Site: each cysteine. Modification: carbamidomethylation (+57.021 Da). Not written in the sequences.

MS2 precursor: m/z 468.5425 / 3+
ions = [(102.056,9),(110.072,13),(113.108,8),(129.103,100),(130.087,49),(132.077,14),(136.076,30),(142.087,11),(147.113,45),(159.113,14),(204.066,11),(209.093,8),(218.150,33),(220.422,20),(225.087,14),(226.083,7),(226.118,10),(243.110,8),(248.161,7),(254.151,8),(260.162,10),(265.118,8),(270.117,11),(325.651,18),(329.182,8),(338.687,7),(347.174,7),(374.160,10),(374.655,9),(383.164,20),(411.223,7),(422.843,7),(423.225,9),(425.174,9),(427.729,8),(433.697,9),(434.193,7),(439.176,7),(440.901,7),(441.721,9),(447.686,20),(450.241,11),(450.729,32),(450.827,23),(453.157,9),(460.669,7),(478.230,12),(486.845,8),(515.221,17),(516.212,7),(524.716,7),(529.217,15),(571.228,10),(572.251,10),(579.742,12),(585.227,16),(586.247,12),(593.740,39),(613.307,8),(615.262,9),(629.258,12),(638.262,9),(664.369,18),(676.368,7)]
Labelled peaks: no ion series assigned
Leading candidate: unknown
Neutral mass: 1402.606 Da

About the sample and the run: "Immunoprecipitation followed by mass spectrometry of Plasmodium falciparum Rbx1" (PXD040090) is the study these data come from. Biological source: Plasmodium falciparum 3D7. Conditions of this sample: genotype: episomal PfRbx1-myc expression; treatment: Myc-Trap immunoprecipitation; extract: anti-Myc immunoprecipitate eluate. Proteins were proteolysed with trypsin. Fragment spectra were generated by HCD and measured on Q Exactive HF.